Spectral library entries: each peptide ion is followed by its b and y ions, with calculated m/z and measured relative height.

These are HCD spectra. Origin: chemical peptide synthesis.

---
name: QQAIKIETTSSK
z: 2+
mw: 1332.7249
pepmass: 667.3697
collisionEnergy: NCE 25
mz: [147.113, 234.145, 257.124, 321.177, 328.162, 422.225, 441.246, 447.251, 503.793, 523.272, 539.311, 569.341, 594.317, 603.340, 652.315, 682.425, 765.399, 811.467, 893.494, 912.515, 1006.578, 1013.563, 1077.615, 1100.595, 1187.627, 1205.674]
height: [0.220, 0.300, 0.560, 0.210, 0.440, 0.090, 0.250, 0.140, 0.070, 0.350, 0.210, 0.040, 0.080, 0.270, 0.480, 0.080, 0.700, 0.080, 0.920, 0.040, 0.440, 0.040, 1.000, 0.030, 0.050, 0.040]
annotation: ["y1", "y2", "b2", "y3", "b3", "y4", "b4", "y8^2+", "y9^2+", "y5", "y10^2+", "b5", "b11^2+", "y11^2+", "y6", "b6", "y7", "b7", "y8", "b8", "y9", "b9", "y10", "b10", "b11", "y11"]

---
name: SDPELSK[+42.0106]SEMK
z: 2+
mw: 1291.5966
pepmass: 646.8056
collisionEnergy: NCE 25
mz: [147.113, 203.066, 278.153, 429.162, 494.228, 542.246, 545.776, 603.290, 664.333, 751.365, 864.450, 993.492, 1090.545]
height: [0.010, 0.030, 0.020, 0.030, 0.020, 0.040, 1.000, 0.010, 0.020, 0.110, 0.090, 0.030, 0.060]
annotation: ["y1", "b2", "y2", "b4", "y4", "b5", "y9^2+", "y10^2+", "y5", "y6", "y7", "y8", "y9"]

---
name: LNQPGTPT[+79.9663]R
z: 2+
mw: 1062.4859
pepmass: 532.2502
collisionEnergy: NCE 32
mz: [175.119, 228.134, 356.193, 453.186, 554.233, 708.308]
height: [0.090, 0.530, 0.340, 0.100, 0.040, 1.000]
annotation: ["y1", "b2", "b3", "y3", "y4", "y6"]

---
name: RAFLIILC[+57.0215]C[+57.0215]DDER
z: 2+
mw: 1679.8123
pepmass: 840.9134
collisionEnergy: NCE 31
mz: [175.119, 304.162, 419.188, 601.382, 714.466, 827.550, 854.277, 967.361, 1080.445, 1147.611, 1193.529, 1262.638, 1306.613, 1377.665, 1506.708, 1524.719]
height: [0.260, 1.000, 0.170, 0.080, 0.100, 0.070, 0.050, 0.070, 0.050, 0.030, 0.040, 0.210, 0.040, 0.700, 0.070, 0.090]
annotation: ["y1", "y2", "y3", "b5", "b6", "b7", "y6", "y7", "y8", "b9", "y9", "b10", "y10", "b11", "b12", "y12"]

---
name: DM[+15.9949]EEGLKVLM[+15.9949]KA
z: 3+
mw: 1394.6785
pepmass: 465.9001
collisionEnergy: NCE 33
mz: [218.150, 239.638, 263.070, 289.173, 353.220, 365.185, 392.112, 409.762, 438.273, 478.269, 502.794, 521.155, 567.315, 577.338, 578.176, 640.833, 691.260, 705.433, 818.517, 819.355, 875.538, 918.424]
height: [1.000, 0.065, 0.663, 0.239, 0.348, 0.641, 0.152, 0.087, 0.728, 0.935, 0.946, 0.033, 0.804, 0.620, 0.076, 0.065, 0.043, 0.217, 0.076, 0.033, 0.076, 0.022]
annotation: ["y2", "y4^2+", "b2", "y5^2+", "y6^2+", "y3", "b3", "y7^2+", "y8^2+", "y4", "y9^2+", "b4", "y10^2+", "y5", "b5", "y11^2+", "b6", "y6", "y7", "b7", "y8", "b8"]

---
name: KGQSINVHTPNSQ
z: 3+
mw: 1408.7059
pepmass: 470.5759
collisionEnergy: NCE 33
mz: [147.076, 186.124, 234.108, 257.653, 314.182, 401.214, 432.738, 483.262, 514.298, 531.788, 588.810, 632.326, 727.410, 864.469, 965.516]
height: [1.000, 0.050, 0.240, 0.020, 0.040, 0.190, 0.250, 0.360, 0.070, 0.100, 0.350, 0.350, 0.170, 0.100, 0.190]
annotation: ["y1", "b2", "y2", "b5^2+", "b3", "b4", "b8^2+", "b9^2+", "b5", "b10^2+", "b11^2+", "b12^2+", "b7", "b8", "b9"]

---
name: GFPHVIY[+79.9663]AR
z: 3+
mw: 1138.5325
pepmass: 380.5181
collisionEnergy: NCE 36
mz: [175.119, 205.097, 246.156, 419.702, 468.229, 489.186, 602.270, 701.338, 838.397]
height: [0.230, 0.040, 0.070, 0.210, 0.020, 0.190, 0.810, 1.000, 0.100]
annotation: ["y1", "b2", "y2", "y6^2+", "y7^2+", "y3", "y4", "y5", "y6"]